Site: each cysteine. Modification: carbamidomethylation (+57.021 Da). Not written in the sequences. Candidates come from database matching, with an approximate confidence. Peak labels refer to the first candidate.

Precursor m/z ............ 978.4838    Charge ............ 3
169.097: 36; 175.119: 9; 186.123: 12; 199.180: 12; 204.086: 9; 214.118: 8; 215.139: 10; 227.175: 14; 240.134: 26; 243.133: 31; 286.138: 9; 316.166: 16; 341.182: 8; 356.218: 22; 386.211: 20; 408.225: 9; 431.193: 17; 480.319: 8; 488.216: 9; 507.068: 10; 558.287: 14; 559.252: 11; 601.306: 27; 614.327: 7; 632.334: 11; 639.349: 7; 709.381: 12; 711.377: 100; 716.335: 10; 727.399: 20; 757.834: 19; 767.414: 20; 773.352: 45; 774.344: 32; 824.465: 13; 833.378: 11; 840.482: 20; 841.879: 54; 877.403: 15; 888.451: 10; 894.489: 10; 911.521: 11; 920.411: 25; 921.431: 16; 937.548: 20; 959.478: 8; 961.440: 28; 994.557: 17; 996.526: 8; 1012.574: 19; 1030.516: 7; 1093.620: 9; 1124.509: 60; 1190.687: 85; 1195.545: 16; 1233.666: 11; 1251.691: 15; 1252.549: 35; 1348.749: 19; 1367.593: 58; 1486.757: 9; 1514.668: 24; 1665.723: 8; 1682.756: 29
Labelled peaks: 175.119 = y1; 386.211 = y4; 601.306 = y6; 716.335 = y7; 773.352 = y8; 920.411 = y9; 1124.509 = y11; 1195.545 = y12; 1252.549 = y13; 1367.593 = y14; 1514.668 = y15; 757.834 = y15^2; 1682.756 = y17; 841.879 = y17^2; 877.403 = y18^2; 961.440 = y20^2; 243.133 = b2; 356.218 = b3; 727.399 = b7; 840.482 = b8; 911.521 = b9; 1012.574 = b10; 1251.691 = b13; 1348.749 = b14; 1665.723 = y17-NH3; 833.378 = y17-NH3^2; 709.381 = b7-H2O; 894.489 = b9-NH3; 994.557 = b10-H2O; 1233.666 = b13-H2O; 215.139 = a2; 169.097 = int. PA; 240.134 = int. PAA; 316.166 = int. PAF; 341.182 = int. ATPA; 408.225 = int. PAAPA; 431.193 = int. PAFN[Deamidated]; 488.216 = int. PAFN[Deamidated]G; 559.252 = int. PAFN[Deamidated]GA
Sequence: IEIVGTNIATPAAPAFN[Deamidated]GAFGFGDTNGGPR [0.99]
Modifications: deamidation on N17; Calculated monoisotopic mass: 2932.4355 Da; Mass error: -2.0 ppm; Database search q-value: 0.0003; Protein: ALY protein (aly, Q68VB5)

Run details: The sample is from Nicotiana benthamiana. Agroinfiltrated leaves; biotin-labelled proteins enriched on streptavidin beads, or GFP-fusions immunoprecipitated with anti-GFP nanobody beads; on-bead or S-trap trypsin digestion; C18 nanoLC, Q Exactive Plus positive mode, top-10 DDA. Recorded for this sample: material: leaf. Proteins were proteolysed with trypsin. Peptide fragmentation: HCD.